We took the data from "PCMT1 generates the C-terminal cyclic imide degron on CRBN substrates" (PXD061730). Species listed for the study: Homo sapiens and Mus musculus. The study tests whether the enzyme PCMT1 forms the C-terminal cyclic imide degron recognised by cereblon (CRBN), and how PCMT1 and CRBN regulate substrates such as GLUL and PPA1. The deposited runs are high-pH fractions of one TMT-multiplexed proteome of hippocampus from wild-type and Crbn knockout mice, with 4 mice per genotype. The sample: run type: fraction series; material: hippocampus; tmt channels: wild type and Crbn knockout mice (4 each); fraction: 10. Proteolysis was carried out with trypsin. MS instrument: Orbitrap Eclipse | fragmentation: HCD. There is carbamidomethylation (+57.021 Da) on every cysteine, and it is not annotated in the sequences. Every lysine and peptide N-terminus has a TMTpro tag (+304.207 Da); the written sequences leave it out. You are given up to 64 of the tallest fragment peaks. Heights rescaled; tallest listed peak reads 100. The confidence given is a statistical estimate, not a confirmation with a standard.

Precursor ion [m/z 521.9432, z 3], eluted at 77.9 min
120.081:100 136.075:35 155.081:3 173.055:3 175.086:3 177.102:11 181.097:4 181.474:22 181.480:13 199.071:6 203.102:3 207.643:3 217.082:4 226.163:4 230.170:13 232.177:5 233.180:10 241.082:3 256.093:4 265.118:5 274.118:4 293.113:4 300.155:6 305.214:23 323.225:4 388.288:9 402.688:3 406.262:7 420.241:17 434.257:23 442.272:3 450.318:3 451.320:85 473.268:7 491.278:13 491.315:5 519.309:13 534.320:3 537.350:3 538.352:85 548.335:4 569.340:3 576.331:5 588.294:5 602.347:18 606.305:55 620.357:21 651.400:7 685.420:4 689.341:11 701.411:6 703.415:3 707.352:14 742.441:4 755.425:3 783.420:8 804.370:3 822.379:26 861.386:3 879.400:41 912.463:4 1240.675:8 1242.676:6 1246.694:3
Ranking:
#1 EGDTDGFSK | high
Molecular formula: C55[13C]14H108N12[15N]4O24
Monoisotopic mass: 1562.8073 Da
Intensity explained: 63%
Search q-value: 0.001
Species: Mus musculus
Neutral mass: 1562.808 Da
Stretches of unproven order: none
Assigned peaks: 120.081 imm. F, 538.352 y2, 451.320 y1, 606.305 b3, 879.400 b6, 822.379 b5, 434.257 b1, 305.214 intact tag, 707.352 b4, 491.278 b2, 689.341 b4-H2O, 406.262 a1, 473.268 b2-H2O, 199.071 internal DT-H2O, 588.294 b3-H2O, 685.420 y3, 217.082 internal DT, 742.441 y4, 226.163 y1^2, 861.386 b6-H2O, 173.055 internal GD, 804.370 b5-H2O
Likely also present: DVTYEEAK, charge 3, m/z 521.62; its peaks: 519.309 b2, 620.357 b3, 651.400 y3, 783.420 b4, 912.463 b5